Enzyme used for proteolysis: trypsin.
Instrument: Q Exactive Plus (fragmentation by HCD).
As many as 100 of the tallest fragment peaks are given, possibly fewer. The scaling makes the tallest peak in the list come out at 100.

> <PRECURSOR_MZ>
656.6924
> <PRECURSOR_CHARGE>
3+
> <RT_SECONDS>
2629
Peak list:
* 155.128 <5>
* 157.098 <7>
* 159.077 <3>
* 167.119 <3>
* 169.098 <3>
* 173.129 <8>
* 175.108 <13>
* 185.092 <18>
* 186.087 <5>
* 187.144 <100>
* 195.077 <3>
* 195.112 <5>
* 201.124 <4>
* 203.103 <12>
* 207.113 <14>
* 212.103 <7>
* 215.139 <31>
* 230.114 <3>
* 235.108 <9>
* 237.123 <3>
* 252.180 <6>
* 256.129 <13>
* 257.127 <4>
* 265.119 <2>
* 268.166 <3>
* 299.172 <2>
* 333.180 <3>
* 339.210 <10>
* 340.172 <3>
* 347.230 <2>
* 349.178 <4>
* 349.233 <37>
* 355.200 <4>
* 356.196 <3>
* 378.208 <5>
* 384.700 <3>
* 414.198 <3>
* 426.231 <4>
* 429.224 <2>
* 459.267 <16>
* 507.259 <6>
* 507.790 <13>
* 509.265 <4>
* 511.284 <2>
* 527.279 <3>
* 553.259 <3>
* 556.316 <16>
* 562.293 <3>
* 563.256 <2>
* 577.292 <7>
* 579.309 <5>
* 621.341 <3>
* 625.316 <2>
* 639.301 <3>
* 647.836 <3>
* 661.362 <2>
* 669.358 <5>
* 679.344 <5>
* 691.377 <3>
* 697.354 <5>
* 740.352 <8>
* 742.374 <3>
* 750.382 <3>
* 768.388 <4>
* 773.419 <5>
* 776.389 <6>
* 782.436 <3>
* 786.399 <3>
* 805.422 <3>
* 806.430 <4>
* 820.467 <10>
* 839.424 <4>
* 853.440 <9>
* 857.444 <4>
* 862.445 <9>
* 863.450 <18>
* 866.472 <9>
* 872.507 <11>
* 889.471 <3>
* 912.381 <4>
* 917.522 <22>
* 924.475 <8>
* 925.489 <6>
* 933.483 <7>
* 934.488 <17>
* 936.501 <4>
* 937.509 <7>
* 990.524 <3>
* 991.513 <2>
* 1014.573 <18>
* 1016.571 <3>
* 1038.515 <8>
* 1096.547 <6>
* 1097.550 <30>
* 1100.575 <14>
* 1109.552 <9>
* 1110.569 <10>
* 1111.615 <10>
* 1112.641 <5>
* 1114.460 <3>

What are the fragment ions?
y1 +K[+8.0142]	155.128
y3 +PS	339.210
y8	820.467
y9 +P	917.522
y9^2	459.267
y10 +P	1014.573
y10^2	507.790
y11 +P	1111.615
y11^2	556.316
b2 +SP	185.092
b3 +A	256.129
b4 +V	355.200
b5 +A	426.231
b6 +T	527.279
b9 +STA	786.399
b10 +A	857.444
y14-NH3^2	669.358
b6-H2O	509.265
b8-H2O	697.354
b9-H2O	768.388
b10-H2O	839.424
a2	157.098
internal PAV	268.166

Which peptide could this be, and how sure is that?
SPAVATSTAAPPPPSSPLPSK[+8.0142]
Posterior probability: 99%